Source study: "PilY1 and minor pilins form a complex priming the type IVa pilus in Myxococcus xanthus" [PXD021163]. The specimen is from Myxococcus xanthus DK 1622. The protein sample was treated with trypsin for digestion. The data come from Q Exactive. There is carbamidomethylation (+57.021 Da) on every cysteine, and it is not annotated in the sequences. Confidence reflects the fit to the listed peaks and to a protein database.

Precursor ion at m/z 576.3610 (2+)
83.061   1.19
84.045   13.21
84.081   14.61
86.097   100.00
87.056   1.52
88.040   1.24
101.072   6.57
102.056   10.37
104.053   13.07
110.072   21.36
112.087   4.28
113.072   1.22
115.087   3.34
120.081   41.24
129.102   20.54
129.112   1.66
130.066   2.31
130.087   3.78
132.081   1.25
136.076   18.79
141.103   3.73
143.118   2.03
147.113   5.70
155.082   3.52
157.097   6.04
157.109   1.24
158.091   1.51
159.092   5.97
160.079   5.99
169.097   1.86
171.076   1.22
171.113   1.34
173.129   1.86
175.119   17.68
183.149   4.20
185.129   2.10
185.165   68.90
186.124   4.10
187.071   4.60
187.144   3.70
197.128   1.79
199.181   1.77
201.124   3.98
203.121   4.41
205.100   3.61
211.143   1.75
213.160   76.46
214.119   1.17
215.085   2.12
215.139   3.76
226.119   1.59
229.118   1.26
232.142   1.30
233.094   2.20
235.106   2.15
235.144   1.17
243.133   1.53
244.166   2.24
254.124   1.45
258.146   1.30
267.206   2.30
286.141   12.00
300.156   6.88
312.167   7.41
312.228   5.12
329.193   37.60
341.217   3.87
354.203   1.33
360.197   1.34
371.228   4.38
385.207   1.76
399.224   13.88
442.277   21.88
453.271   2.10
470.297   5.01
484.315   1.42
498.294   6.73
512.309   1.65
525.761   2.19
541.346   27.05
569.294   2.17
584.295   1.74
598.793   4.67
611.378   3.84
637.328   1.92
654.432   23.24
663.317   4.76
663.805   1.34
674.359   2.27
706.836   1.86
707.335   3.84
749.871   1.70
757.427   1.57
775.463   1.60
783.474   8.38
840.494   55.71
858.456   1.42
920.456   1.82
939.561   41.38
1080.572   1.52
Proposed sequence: VLVGELVIPGR - very high
Modified residues: none; Formula: C53H94N14O14; Calculated monoisotopic mass: 1150.7074 Da; Precursor error: +0.0 ppm; Backbone bonds with an ion: 9 of 10; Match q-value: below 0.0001; Source protein: Serine/threonine kinase associate protein KapA (kapA, Q1CWC9); Position in protein: 87-97
Ion assignments: 84.05 imm E-18; 86.10 imm L/I; 102.06 imm E; 112.09 imm R-17; 129.10 internal VG-28; 155.08 internal PG; 157.10 internal VG; 157.11 y1-18; 158.09 y1-17; 175.12 y1; 183.15 internal IP-28; 185.17 a2; 187.07 internal GE; 211.14 internal IP; 213.16 b2; 215.14 internal EL-28; 232.14 y2; 243.13 internal EL; 286.14 internal VGE; 300.16 internal GEL; 312.17 y3-17; 312.23 b3; 329.19 y3; 399.22 internal LVGE; 442.28 y4; 470.30 a5; 498.29 b5; 541.35 y5; 611.38 b6; 654.43 y6; 783.47 y7; 840.49 y8; 939.56 y9